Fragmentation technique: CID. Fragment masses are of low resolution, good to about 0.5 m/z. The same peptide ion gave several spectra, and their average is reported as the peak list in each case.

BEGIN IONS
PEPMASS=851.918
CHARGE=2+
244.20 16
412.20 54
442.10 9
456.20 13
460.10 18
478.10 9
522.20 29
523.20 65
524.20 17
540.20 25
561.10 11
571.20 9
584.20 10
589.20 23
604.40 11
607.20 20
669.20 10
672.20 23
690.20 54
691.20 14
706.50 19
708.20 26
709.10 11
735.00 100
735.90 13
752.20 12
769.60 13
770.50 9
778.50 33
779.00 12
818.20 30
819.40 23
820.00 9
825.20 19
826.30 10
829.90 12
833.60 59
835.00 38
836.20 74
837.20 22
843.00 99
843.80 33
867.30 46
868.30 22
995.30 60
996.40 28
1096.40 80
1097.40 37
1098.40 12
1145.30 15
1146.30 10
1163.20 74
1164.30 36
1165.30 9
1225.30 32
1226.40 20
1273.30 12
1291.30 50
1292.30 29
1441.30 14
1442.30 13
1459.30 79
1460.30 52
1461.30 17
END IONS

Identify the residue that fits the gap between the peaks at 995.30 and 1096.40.
It works out to 101.10, which fits threonine (T) (residue mass 101.05).

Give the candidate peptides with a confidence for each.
{"FSGGEETKPTEQPAPK": "99%"}

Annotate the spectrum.
y2 = 244.20; y4 = 412.20; b5-H2O = 460.10; b5 = 478.10; y5-H2O = 522.20; y5 = 540.20; b6-H2O = 589.20; b6 = 607.20; y6 = 669.20; b7-H2O = 690.20; b7-H2O iso1 = 691.20; y13²⁺ = 706.50; b7 = 708.20; b7 iso1 = 709.10; y14²⁺ = 735.00; y7-H2O = 752.20; y15²⁺ = 778.50; b8-H2O = 818.20; b8 = 836.20; b8 iso1 = 837.20; precursor-H2O²⁺ = 843.00; y8 = 867.30; y8 iso1 = 868.30; y9 = 995.30; y9 iso1 = 996.40; y10 = 1096.40; y10 iso1 = 1097.40; b11-H2O = 1145.30; b11 = 1163.20; b11 iso1 = 1164.30; y11 = 1225.30; y11 iso1 = 1226.40; b12-H2O = 1273.30; b12 = 1291.30; b12 iso1 = 1292.30; b14 = 1459.30; b14 iso1 = 1460.30

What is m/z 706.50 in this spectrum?
m/z 706.50 is assigned as y13²⁺, that is, the last 13 residues (GEETKPTEQPAPK), charge 2+.

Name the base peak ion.
The ion at m/z 735.00 is y14²⁺, corresponding to the last 14 residues (GGEETKPTEQPAPK), charge 2+.

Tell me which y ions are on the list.
y2, y4, y5, y6, y8, y9, y10, y11, y13, y14 and y15.